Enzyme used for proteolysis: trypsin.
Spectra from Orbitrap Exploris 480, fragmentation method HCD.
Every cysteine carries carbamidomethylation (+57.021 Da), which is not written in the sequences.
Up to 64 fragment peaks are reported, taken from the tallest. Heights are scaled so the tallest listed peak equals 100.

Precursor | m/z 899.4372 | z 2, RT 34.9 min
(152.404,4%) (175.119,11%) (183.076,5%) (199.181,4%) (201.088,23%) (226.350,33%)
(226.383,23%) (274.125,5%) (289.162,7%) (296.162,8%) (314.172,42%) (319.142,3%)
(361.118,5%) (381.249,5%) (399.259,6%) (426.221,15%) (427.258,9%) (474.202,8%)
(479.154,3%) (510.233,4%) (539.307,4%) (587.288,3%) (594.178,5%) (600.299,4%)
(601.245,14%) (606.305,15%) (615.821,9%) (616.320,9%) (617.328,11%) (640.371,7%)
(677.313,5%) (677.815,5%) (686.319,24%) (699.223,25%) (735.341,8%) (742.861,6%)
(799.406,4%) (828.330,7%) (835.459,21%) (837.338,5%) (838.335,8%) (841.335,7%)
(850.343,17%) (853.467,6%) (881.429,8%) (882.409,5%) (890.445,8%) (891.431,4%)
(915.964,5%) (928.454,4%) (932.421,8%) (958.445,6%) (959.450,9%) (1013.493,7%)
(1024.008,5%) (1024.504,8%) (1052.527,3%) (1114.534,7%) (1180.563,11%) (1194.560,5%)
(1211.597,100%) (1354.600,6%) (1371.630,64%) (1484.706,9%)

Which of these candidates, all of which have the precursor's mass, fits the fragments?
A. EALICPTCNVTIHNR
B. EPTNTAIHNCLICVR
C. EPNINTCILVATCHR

A = EALICPTCNVTIHNR. In terms of matched b and y ions, the counts are 18 for A, 1 for B and 1 for C.

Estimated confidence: near certain, 99%
Fragment matches:
175.119 y1
183.076 b2-H2O
201.088 b2
274.125 IC internal
289.162 y2
296.162 b3-H2O
314.172 b3
399.259 a4
426.221 y3
427.258 b4
539.307 y4
587.288 b5
606.305 y10++
677.313 y11-H2O++
677.815 y11-H2O++ isotope
686.319 y11++
742.861 y12++
799.406 y13++
835.459 y7-H2O
853.467 y7
890.445 prec-H2O++
1013.493 y8
1114.534 y9
1194.560 y10-NH3
1211.597 y10
1354.600 y11-NH3
1371.630 y11
1484.706 y12